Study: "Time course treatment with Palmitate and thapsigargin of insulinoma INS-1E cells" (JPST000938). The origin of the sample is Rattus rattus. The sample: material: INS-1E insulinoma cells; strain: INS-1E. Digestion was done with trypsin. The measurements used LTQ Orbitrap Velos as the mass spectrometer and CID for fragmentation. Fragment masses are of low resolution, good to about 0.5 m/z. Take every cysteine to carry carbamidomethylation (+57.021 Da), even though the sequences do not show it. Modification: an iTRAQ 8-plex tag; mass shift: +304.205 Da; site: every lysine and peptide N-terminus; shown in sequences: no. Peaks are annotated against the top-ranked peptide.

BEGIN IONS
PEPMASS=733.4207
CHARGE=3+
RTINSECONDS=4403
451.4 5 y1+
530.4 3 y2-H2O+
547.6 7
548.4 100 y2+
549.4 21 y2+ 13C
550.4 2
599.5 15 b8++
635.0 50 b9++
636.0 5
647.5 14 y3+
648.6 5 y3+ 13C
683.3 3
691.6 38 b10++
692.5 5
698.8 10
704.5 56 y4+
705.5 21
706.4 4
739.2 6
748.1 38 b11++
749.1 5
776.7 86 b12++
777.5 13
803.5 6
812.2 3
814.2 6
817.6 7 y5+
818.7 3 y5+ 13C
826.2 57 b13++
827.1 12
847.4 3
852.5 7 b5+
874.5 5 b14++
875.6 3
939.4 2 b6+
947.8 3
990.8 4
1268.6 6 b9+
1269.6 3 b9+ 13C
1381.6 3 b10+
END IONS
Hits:
1. TEAVFSEEALIGVPK (near certain)
Modified residues: only the fixed ones
Chemical formula: C86[13C]14H164N22[15N]2O30
Precursor mass error: -2.4 ppm
Cleavages seen: 9 of 14
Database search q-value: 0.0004
Neutral mass: 2197.240 Da
Residues the ladder does not order: T1-F5